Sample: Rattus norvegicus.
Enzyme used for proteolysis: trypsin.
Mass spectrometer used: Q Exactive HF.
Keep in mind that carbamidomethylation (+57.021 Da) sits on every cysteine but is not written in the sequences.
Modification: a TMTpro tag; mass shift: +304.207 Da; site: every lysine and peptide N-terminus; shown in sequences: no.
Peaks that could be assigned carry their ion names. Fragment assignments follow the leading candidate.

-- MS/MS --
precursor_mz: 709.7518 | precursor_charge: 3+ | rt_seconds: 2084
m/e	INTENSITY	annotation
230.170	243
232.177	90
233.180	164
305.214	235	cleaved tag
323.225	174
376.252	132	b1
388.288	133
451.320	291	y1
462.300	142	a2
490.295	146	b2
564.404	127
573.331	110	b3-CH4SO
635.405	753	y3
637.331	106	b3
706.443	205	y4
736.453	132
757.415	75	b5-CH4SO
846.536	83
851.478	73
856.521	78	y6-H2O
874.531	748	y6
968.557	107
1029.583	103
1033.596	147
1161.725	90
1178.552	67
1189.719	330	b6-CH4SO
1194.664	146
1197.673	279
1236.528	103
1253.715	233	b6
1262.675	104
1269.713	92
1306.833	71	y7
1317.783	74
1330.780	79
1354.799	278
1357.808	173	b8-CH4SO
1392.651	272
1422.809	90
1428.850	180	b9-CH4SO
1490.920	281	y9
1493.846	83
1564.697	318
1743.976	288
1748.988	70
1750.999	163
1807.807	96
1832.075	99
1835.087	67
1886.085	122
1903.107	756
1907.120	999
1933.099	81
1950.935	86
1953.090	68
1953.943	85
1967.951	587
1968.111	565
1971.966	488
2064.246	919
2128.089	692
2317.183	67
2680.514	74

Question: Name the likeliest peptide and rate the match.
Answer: ANM[+15.9949]PSKPAAPSK
Confidence: 99%

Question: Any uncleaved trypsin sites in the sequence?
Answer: None were missed.

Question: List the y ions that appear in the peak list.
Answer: y1, y3, y4, y6, y7 and y9.

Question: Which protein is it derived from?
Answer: Cytoskeleton-associated protein 5 (Ckap5, A0A8I6ALB1), residues 1078 to 1089.

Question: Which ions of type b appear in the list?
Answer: b1, b2, b3 and b6.